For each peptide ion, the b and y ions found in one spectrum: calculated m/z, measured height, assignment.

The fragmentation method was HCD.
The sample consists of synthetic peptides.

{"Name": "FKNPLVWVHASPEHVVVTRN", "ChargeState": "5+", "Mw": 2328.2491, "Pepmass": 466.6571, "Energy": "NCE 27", "peakList": [[133.061, 769, "y1"], [276.171, 1538, "b2"], [300.679, 256, "b5^2"], [390.210, 3589, "y3"], [412.741, 1282, "y7^2"], [449.237, 4358, "y12^3"], [482.260, 2820, "y13^3"], [487.266, 2307, "b4"], [489.278, 3333, "y4"], [525.788, 1025, "y9^2"], [544.286, 4358, "y14^3"], [569.304, 1794, "y10^2"], [577.309, 10000, "y15^3"], [588.346, 6665, "y5"], [600.350, 1282, "b5"], [604.823, 2563, "y11^2"], [615.004, 513, "y16^3"], [673.352, 4871, "y12^2"], [687.415, 2563, "y6"], [722.886, 2307, "y13^2"], [815.926, 256, "y14^2"], [824.474, 256, "y7"], [1050.569, 513, "y9"], [1137.601, 513, "y10"]]}

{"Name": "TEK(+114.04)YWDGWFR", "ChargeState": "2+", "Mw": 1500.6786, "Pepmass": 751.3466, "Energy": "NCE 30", "peakList": [[175.119, 800, "y1"], [231.098, 1000, "b2"], [322.187, 1300, "y2"], [473.235, 3701, "b3"], [508.267, 400, "y3"], [565.288, 4399, "y4"], [636.299, 5000, "b4"], [680.315, 3999, "y5"], [700.823, 500, "y9^2"], [822.378, 400, "b5"], [866.394, 7900, "y6"], [1029.458, 10000, "y7"], [1271.596, 2100, "y8"]]}

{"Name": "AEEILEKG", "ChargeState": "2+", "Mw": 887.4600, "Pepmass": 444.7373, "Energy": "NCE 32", "peakList": [[201.087, 10000, "b2"], [204.134, 8301, "y2"], [223.634, 300, "y4^2"], [330.130, 3201, "b3"], [333.177, 4600, "y3"], [443.214, 500, "b4"], [446.261, 6099, "y4"], [559.345, 2900, "y5"], [688.388, 4099, "y6"], [817.430, 600, "y7"]]}

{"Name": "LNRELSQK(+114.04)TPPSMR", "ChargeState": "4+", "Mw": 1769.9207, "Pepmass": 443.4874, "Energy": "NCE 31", "peakList": [[175.119, 1000, "y1"], [228.134, 100, "b2"], [245.626, 300, "y4^2"], [257.143, 300, "b4^2"], [294.152, 2900, "y5^2"], [306.159, 600, "y2"], [313.685, 300, "b5^2"], [357.201, 300, "b6^2"], [361.868, 200, "b8^3"], [384.235, 300, "b3"], [393.191, 2400, "y3"], [395.551, 100, "b9^3"], [421.230, 200, "b7^2"], [463.238, 200, "y11^3"], [465.745, 100, "y7^2"], [490.244, 10000, "y4"], [513.278, 2000, "b4"], [515.272, 200, "y12^3"], [542.299, 400, "b8^2"], [553.286, 100, "y13^3"], [573.290, 200, "y9^2"], [587.297, 7900, "y5"], [592.823, 500, "b9^2"], [626.362, 1801, "b5"], [688.345, 800, "y6"], [713.394, 800, "b6"], [841.453, 1600, "b7"]]}

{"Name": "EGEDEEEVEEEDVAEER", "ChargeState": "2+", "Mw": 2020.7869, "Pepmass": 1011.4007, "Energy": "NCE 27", "peakList": [[175.119, 700, "y1"], [187.071, 400, "b2"], [304.162, 1600, "y2"], [316.114, 500, "b3"], [431.141, 900, "b4"], [433.204, 1500, "y3"], [504.241, 3601, "y4"], [560.183, 1100, "b5"], [603.310, 1600, "y5"], [689.226, 1300, "b6"], [718.337, 2000, "y6"], [818.269, 1700, "b7"], [847.379, 2700, "y7"], [917.337, 1700, "b8"], [976.422, 4500, "y8"], [1046.380, 700, "b9"], [1105.464, 10000, "y9"], [1175.422, 400, "b10"], [1204.533, 5801, "y10"], [1304.465, 200, "b11"], [1333.575, 3799, "y11"], [1419.492, 300, "b12"], [1462.618, 2300, "y12"], [1518.560, 200, "b13"], [1589.597, 100, "b14"], [1591.661, 600, "y13"], [1706.688, 600, "y14"]]}